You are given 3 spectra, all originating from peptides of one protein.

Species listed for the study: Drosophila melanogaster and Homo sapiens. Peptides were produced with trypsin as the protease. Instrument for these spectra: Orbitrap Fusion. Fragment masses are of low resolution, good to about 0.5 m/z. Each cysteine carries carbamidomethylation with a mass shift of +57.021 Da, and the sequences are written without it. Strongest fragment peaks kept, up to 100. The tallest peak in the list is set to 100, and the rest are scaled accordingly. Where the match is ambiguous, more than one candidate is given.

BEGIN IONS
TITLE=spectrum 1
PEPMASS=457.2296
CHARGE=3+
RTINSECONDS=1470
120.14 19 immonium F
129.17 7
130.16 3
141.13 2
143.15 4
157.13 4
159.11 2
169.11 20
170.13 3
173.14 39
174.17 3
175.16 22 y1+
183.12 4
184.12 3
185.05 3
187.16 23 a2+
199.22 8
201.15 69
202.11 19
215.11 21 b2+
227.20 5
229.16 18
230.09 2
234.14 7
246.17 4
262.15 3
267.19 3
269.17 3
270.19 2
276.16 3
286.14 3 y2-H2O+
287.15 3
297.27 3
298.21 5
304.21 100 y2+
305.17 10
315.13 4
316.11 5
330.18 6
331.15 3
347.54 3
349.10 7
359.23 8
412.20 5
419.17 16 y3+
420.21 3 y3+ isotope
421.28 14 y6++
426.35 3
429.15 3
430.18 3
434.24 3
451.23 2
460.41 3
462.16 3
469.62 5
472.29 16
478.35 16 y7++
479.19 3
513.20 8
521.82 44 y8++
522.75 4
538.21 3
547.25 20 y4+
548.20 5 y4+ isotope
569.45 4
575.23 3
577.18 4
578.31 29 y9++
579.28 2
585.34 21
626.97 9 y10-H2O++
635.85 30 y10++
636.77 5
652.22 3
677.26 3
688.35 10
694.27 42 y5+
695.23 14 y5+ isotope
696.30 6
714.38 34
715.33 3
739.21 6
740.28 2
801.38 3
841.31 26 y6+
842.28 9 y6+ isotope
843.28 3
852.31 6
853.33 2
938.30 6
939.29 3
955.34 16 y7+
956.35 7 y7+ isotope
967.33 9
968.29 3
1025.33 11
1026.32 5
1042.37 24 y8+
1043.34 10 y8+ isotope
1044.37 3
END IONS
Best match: VDLSNFFKDER (high, 99%)

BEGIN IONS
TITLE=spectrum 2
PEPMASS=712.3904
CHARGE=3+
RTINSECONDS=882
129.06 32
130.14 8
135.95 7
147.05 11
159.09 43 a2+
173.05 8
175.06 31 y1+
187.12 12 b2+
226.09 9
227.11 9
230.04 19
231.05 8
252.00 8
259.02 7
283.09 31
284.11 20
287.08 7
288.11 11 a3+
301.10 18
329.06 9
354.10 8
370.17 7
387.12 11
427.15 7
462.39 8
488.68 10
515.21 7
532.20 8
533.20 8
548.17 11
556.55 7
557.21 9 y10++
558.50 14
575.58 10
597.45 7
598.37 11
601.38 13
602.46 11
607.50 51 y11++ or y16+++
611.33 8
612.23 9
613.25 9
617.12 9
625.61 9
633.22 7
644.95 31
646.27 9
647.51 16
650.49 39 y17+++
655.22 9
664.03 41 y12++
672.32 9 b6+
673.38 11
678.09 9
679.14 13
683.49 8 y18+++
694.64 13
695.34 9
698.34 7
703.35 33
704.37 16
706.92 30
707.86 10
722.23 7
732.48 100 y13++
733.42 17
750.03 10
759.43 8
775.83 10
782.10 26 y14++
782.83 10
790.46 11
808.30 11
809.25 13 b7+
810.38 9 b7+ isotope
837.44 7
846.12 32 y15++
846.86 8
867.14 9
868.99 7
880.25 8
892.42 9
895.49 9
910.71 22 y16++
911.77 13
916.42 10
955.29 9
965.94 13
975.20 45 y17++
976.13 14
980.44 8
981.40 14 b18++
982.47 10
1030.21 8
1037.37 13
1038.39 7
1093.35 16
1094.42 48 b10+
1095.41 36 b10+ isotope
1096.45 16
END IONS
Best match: SVEEQVHLTASTPLRPSKR (high, 99%)

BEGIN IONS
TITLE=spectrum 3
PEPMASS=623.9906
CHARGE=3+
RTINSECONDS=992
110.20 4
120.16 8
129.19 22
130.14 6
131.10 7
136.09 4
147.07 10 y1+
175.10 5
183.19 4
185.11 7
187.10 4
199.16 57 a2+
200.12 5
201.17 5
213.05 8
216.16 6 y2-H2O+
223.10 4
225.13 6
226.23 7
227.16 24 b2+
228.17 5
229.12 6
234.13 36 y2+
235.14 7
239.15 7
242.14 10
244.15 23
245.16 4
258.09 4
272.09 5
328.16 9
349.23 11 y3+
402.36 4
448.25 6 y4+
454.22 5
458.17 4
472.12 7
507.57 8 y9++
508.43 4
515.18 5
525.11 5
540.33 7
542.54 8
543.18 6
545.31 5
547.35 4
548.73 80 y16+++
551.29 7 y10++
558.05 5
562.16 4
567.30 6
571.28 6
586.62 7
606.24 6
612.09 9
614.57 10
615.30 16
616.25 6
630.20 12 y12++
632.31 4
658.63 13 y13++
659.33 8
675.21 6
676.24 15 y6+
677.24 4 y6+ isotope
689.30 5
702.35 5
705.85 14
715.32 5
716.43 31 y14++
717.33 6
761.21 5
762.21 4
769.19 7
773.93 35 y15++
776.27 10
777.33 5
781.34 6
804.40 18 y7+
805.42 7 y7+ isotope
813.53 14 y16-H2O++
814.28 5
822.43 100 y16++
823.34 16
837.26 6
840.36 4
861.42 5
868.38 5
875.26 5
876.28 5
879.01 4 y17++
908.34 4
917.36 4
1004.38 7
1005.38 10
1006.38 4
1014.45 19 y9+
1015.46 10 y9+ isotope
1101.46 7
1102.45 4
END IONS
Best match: ILPDDGSASPIKNNVDSK (high, 99%)

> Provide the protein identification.
Coilin (coil, A1Z7A8, Drosophila melanogaster).

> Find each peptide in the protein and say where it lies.
VDLSNFFKDER (8-18), SVEEQVHLTASTPLRPSKR (102-120), ILPDDGSASPIKNNVDSK (459-476).

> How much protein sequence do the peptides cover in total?
The sequence coverage is 48 of 634 residues, equal to 8%.